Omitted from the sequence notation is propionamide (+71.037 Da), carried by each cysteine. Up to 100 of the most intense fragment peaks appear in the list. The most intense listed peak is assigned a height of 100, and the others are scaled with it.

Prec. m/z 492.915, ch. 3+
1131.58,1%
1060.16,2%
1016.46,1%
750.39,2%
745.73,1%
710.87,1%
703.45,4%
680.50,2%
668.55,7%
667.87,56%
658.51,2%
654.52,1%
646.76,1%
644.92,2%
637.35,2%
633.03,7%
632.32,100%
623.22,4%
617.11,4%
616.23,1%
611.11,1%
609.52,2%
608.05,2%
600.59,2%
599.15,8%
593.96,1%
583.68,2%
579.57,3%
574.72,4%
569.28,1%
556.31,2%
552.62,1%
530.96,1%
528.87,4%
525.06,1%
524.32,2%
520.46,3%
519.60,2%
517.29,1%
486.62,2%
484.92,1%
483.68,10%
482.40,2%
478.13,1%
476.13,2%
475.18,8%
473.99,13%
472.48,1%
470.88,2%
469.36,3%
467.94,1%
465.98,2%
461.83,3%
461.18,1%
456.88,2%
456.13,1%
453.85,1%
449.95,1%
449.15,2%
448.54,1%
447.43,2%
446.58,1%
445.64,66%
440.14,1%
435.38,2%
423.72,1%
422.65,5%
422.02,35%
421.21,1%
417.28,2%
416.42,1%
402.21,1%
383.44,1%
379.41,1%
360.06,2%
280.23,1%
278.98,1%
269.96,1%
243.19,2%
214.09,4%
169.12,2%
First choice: AAAPEGFDSIKAN[+0.9840]GK, 85%
Modifications: deamidation on N13
Chemical formula: C64H101N17O23
Intensity explained: 61%
Cleavages seen: 4 of 14
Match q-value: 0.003
Order not shown by the fragments: E5-K15
Interpreted peaks: y12 2+ at 632.32, y13 3+ at 445.64, y13 2+ at 667.87, y12 3+ at 422.02, b3 at 214.09, y14 2+ at 703.45, y11 2+ at 583.68

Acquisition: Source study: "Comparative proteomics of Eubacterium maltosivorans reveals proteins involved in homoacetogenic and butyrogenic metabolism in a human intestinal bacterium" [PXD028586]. The sample derives from Eubacterium maltosivorans. Conditions of this sample: material: cells; time: late exponential phase. Proteins were cut into peptides with trypsin. Peptides were fragmented with CID and the spectra were recorded on LTQ Orbitrap. The fragment scans are low resolution (about ±0.5 m/z).